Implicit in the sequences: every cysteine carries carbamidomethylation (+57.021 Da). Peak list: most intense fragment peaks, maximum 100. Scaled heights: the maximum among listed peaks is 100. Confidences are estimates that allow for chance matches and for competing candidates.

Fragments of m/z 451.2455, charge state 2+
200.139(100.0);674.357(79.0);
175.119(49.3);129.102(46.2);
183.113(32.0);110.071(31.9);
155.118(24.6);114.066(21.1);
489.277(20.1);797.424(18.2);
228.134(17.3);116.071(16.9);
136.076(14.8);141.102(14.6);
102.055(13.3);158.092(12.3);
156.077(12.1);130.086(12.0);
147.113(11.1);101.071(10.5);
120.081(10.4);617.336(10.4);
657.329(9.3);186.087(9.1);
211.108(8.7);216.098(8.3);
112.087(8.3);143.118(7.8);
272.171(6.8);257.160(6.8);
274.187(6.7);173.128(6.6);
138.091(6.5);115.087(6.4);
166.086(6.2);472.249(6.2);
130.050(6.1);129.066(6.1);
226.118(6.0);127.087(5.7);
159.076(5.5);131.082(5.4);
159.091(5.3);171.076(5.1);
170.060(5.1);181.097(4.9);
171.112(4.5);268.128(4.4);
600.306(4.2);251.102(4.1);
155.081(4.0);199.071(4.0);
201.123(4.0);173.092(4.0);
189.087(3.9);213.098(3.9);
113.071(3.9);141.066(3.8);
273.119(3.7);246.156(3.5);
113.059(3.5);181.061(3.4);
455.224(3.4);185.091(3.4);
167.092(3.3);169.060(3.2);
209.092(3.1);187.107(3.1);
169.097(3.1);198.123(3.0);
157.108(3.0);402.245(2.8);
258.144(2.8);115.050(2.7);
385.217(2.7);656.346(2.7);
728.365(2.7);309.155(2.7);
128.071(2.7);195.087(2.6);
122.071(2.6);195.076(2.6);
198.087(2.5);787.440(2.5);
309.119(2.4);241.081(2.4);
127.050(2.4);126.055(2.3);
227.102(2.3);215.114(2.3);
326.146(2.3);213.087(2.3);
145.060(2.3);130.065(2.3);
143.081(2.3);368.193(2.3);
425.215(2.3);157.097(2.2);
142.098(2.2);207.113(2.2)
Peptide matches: {"NLGQSQVR": "very high"}
PTMs: none | Theoretical neutral mass: 900.4777 Da | Precursor error: -1.4 ppm | Intensity explained: 41% | Cleavages seen: 7 of 7 | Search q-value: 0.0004 | Observed mass: 900.476 Da | Residues the ladder does not order: none
Interpreted peaks:
101.071  immonium Q
112.087  immonium R-NH3
157.108  y1-H2O
158.092  y1-NH3
175.119  y1
200.139  a2
211.108  b2-NH3
228.134  b2
257.160  a3
268.128  b3-NH3
273.119  int GQS
274.187  y2
385.217  y3-NH3
402.245  y3
472.249  y4-NH3
489.277  y4
600.306  y5-NH3
617.336  y5
656.346  y6-H2O
657.329  y6-NH3
674.357  y6
787.440  y7

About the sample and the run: Proteolysis was carried out with trypsin.